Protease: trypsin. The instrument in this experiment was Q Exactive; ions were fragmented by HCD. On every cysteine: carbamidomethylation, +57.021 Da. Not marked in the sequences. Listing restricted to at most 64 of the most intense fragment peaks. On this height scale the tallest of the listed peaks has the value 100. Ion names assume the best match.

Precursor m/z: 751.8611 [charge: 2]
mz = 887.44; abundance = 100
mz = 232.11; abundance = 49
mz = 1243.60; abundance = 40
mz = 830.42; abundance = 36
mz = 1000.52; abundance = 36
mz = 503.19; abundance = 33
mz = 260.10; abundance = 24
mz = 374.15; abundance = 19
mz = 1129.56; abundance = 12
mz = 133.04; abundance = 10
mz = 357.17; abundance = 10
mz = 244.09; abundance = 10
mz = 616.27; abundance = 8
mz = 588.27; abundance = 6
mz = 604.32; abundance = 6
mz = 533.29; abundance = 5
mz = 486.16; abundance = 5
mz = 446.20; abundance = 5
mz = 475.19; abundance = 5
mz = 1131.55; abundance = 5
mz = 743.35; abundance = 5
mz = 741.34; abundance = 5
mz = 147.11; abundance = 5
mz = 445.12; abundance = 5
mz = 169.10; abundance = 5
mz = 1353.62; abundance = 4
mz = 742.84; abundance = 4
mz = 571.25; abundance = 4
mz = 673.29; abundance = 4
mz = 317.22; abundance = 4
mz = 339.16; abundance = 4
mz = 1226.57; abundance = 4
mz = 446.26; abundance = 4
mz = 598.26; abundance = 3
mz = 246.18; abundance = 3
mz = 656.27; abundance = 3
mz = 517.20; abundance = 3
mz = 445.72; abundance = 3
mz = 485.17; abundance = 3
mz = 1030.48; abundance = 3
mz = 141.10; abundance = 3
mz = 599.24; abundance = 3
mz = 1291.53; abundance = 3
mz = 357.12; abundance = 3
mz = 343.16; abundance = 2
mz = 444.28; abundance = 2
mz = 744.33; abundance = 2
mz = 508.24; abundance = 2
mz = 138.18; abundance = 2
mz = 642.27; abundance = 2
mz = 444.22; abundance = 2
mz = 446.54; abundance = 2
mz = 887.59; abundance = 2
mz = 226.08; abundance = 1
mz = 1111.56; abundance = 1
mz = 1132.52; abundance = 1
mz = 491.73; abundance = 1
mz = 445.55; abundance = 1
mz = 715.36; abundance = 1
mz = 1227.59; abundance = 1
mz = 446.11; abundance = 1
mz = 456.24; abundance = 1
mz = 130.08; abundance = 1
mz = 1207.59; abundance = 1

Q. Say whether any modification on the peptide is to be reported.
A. Nope.

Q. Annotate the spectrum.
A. {"887.44": "y9", "232.11": "a2", "1243.60": "y12", "830.42": "y8", "1000.52": "y10", "503.19": "b4", "260.10": "b2", "374.15": "b3", "1129.56": "y11", "133.04": "a1", "357.17": "int(NEL)", "244.09": "int(NE)", "616.27": "b5", "588.27": "a5", "604.32": "y6", "533.29": "y5", "486.16": "b4-NH3", "475.19": "a4", "743.35": "precursor-NH3^2", "147.11": "y1", "742.84": "precursor-H2O^2", "673.29": "b6", "317.22": "y3", "339.16": "int(NEL-H2O)", "446.26": "y4", "598.26": "b5-H2O", "246.18": "y2", "656.27": "b6-NH3", "485.17": "b4-H2O", "599.24": "b5-NH3", "357.12": "b3-NH3", "343.16": "int(VNE)", "444.22": "y9^2", "226.08": "int(NE-H2O)", "1111.56": "y11-H2O", "715.36": "y7-H2O", "456.24": "int(VNEL)", "130.08": "y1-NH3"}

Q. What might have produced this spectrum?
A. CVNELGPEASEAVK, 0.99